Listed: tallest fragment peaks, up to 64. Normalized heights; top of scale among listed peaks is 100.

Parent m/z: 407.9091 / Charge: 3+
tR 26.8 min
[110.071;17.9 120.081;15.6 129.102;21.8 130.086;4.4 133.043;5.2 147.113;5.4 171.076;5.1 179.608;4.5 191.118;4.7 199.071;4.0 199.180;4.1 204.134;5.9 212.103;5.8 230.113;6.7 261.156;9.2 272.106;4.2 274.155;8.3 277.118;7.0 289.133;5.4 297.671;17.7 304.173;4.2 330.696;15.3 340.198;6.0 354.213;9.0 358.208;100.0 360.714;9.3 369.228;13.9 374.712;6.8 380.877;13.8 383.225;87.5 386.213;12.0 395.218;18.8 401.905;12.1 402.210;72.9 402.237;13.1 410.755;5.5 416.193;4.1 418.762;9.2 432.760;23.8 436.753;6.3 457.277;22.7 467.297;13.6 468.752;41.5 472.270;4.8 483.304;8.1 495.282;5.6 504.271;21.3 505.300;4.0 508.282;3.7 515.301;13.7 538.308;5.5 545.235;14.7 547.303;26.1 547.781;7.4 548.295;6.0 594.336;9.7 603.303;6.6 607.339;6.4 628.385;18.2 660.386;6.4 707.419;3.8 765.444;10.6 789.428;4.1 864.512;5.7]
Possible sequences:
1. C[Carbamidomethyl]KIIIHVPGGK: almost certain
Modified residues: carbamidomethylation on C1
Observed mass: 1220.705 Da
Stretches of unproven order: C1-K2
Ions assigned: immonium H at 110.071; y1-H2O+ at 129.102; y1-NH3+ at 130.086; a1+ at 133.043; y1+ at 147.113; y4++ at 179.608; y2+ at 204.134; internal PGG at 212.103; y3+ at 261.156; b2-NH3+ at 272.106; b2+ at 289.133; y6++ at 297.671; y4-H2O+ at 340.198; y7++ at 354.213; y4+ at 358.208; b6-NH3++ at 374.712; b6++ at 383.225; precursor-H2O+++ at 401.905; precursor-NH3+++ at 402.237; y8++ at 410.755; b7++ at 432.760; y5+ at 457.277; y9++ at 467.297; b4+ at 515.301; b10++ at 538.308; y6+ at 594.336; b5+ at 628.385; y7+ at 707.419; b6+ at 765.444; b7+ at 864.512

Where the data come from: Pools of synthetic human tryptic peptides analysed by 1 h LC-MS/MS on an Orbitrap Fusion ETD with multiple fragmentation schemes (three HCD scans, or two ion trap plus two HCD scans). Sample details: run type: standard. The fragmentation method was HCD. These are synthetic peptides, not a digest.